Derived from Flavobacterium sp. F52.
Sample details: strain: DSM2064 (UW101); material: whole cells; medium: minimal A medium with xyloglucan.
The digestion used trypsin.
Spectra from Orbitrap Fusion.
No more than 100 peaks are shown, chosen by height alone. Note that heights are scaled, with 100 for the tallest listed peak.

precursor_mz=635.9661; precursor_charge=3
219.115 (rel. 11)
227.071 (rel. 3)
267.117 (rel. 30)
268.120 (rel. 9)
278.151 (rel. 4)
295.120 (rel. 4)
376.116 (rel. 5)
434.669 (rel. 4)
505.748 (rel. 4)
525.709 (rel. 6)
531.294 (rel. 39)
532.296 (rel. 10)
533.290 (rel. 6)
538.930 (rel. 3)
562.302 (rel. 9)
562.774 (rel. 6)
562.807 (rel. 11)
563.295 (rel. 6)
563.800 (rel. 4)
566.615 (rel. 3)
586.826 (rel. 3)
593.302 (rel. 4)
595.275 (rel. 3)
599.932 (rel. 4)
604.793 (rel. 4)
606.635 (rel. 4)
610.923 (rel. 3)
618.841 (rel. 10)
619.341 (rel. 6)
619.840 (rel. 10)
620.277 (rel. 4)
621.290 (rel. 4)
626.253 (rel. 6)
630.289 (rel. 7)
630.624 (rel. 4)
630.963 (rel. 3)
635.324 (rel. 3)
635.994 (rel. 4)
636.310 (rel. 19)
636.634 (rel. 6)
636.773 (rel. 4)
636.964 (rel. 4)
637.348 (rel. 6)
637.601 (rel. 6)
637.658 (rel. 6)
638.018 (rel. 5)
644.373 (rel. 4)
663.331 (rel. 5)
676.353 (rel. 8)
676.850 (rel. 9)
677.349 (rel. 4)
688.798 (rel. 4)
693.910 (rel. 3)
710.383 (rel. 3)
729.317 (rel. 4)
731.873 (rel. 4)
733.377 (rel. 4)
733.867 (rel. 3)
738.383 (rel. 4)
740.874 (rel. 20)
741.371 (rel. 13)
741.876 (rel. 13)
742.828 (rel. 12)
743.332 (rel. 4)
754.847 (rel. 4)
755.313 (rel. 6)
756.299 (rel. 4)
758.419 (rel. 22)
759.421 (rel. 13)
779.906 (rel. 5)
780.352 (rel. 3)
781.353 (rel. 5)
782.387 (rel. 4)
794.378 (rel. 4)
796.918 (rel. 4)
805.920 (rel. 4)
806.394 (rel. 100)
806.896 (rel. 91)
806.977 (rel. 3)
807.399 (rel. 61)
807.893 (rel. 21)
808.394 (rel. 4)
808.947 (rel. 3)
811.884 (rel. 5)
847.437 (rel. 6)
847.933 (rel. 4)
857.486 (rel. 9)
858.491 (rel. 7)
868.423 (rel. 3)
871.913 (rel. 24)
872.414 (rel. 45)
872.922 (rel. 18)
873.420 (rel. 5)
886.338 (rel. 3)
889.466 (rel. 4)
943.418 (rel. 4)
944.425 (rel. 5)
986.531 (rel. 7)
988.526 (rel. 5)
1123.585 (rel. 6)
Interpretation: YMMEDIHEVGGIPGVMK, 99%
Calculated mass: 1904.8835 Da
Precursor error: -3.7 ppm
Bonds covered: 12 of 16
Peak labels: 267.12 (a2+), 268.12 (a2+ isotope), 278.15 (y2+), 376.12 (int. MED), 531.29 (y5+), 532.30 (y5+ isotope), 562.30 (y11++), 562.81 (y11++ isotope), 618.84 (y12++), 619.34 (y12++ isotope), 630.29 (prec-NH3+++), 630.62 (prec-NH3+++ isotope), 630.96 (prec-NH3+++ 2nd isotope), 644.37 (y6+), 676.35 (y13++), 676.85 (y13++ isotope), 677.35 (y13++ 2nd isotope), 731.87 (y14-H2O++), 740.87 (y14++), 741.37 (y14++ isotope), 741.88 (y14++ 2nd isotope), 758.42 (y8+), 759.42 (y8+ isotope), 806.39 (y15++), 806.90 (y15++ isotope), 807.40 (y15++ 2nd isotope), 807.89 (y15++ 3rd isotope), 857.49 (y9+), 858.49 (y9+ isotope), 871.91 (y16++), 872.41 (y16++ isotope), 872.92 (y16++ 2nd isotope), 873.42 (y16++ 3rd isotope), 986.53 (y10+), 1123.59 (y11+)